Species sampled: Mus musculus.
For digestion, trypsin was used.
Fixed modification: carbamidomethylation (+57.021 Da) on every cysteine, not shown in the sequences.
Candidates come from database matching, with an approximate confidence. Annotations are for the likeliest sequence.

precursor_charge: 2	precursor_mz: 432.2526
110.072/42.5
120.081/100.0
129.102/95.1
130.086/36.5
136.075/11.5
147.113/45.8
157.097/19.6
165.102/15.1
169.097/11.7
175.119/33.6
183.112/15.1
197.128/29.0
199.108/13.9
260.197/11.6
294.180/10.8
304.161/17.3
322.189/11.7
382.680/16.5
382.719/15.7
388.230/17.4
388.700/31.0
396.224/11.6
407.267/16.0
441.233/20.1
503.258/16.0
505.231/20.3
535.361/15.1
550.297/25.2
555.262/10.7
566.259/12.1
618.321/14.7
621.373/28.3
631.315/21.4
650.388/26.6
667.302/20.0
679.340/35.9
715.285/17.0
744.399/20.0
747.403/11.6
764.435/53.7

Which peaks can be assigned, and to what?
y1: 147.113
y2: 260.197
y3: 407.267
y4: 535.361
y5: 650.388
y6: 764.435
y6++: 382.719
y1-H2O: 129.102
y1-NH3: 130.086
y6-NH3: 747.403
Imm-F: 120.081

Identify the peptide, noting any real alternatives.
VNDKFIK
Match probability: 0.99
Close rivals: n/a

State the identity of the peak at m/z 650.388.
The peak at m/z 650.388 is assigned to y5, which represents the last 5 residues (DKFIK), charge 1+.

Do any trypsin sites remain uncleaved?
Yes, 1; the enzyme did not cut after K4.

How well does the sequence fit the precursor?
The theoretical m/z is 432.2529, which gives an error of -0.7 ppm.